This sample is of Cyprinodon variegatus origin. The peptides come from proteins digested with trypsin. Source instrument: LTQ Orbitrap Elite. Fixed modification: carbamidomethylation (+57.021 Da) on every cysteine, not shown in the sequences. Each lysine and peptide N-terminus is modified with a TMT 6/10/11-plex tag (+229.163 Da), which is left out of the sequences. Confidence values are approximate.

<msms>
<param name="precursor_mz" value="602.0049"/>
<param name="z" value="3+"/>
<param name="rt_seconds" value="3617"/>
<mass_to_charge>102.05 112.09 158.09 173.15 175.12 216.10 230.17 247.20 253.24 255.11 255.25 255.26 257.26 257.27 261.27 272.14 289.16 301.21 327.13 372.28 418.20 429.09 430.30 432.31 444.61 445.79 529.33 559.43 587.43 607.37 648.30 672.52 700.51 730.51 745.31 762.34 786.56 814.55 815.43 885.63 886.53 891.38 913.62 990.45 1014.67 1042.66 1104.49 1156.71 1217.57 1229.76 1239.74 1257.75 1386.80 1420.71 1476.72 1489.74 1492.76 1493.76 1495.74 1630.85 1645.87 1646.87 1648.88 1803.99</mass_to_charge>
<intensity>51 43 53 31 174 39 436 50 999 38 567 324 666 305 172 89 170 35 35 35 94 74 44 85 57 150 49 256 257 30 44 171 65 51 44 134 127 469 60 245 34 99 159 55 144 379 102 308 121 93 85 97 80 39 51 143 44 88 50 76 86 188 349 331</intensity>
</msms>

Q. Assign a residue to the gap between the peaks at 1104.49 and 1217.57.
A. The two peaks differ by 113.08; this matches leucine or isoleucine (L/I), residue mass 113.08.

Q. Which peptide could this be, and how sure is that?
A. KINVENTEENR [99%]

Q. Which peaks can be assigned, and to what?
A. Imm-E 102.05, Imm-R-NH3 112.09, y_1-NH3 158.09, y_1 175.12, tag ion 230.17, y_2-NH3 272.14, y_2 289.16, y_3 418.20, a_1 559.43, b_1 587.43, y_5 648.30, a_2 672.52, b_2 700.51, y_6-NH3 745.31, y_6 762.34, a_3 786.56, b_3 814.55, a_4 885.63, y_7 891.38, b_4 913.62, y_8 990.45, a_5 1014.67, b_5 1042.66, y_9 1104.49, b_6 1156.71, y_10 1217.57, a_7 1229.76, b_7-H2O 1239.74, b_7 1257.75, b_8 1386.80, p 1803.99

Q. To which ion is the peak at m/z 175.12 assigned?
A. m/z 175.12 is labelled y_1, which refers to the last residue (R), charge 1+.